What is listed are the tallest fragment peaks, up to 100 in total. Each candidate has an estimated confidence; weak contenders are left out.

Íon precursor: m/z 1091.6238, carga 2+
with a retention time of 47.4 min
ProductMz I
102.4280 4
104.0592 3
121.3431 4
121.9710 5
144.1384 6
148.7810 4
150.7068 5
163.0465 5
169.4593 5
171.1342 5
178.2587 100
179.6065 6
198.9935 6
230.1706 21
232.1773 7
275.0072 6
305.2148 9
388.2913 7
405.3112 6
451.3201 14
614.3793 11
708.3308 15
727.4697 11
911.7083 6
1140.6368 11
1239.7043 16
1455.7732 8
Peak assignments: y_1 (451.32), y_2 (614.38), y_3 (727.47), b_3 (708.33), b_4 (1140.64), b_5 (1239.70), b_7 (1455.77), intact tag (305.21)
Peptide call: (tmtpro)-C(cam)QDK(tmtpro)VSELYK(tmtpro) - 0.99
Modified residues: a TMTpro tag on the N-terminus, carbamidomethylation on C1, a TMTpro tag on K4 and a TMTpro tag on K10
Calculated mass: 2181.2285 Da
Bonds covered: 6 of 9
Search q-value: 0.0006
From protein: Glycogen phosphorylase, muscle form (Pygm, Q9WUB3)
Observed mass: 2181.233 Da
Order not fixed by the main ion series: C1-D3, S6-E7

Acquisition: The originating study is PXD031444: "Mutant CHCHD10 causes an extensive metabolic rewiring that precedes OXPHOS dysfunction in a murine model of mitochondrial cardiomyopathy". organism=Mus musculus. Sample details: material: heart. Protease: trypsin. Recorded with HCD fragmentation (instrument: Orbitrap Fusion Lumos).